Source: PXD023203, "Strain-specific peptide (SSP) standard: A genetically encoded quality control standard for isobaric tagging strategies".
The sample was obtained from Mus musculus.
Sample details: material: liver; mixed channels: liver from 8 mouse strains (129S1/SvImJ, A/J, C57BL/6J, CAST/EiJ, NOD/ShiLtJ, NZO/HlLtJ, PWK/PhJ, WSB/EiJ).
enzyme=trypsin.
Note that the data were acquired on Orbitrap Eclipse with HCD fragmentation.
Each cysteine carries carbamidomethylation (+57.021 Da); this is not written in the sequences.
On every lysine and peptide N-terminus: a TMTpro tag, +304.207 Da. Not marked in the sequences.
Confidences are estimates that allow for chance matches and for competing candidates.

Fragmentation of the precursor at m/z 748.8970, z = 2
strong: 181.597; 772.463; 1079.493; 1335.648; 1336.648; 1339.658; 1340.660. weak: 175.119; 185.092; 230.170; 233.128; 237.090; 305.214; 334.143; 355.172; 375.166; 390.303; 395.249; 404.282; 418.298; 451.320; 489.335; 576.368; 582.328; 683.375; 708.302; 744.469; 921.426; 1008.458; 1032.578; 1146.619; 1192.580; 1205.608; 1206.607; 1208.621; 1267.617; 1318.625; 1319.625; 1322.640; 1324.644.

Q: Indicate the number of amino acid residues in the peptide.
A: Its length is 11 residues.

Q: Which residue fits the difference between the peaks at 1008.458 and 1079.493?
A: Observed difference: 71.035. Matching residue: alanine (A). Residue mass: 71.037.

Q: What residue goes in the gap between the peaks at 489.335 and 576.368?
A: The peaks are 87.033 apart, matching serine (S) with residue mass 87.032.

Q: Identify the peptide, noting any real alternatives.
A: IASGRPYNPSM (99%)

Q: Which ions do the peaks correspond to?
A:
237.09  y2
334.14  y3
708.30  y6
921.43  y8
1008.46  y9
1079.49  y10
418.30  b1
489.34  b2
576.37  b3
395.25  b5++
582.33  b8++
772.46  b5-NH3
1032.58  b7-NH3
1146.62  b8-NH3
390.30  a1
375.17  internal PYN
305.21  whole tag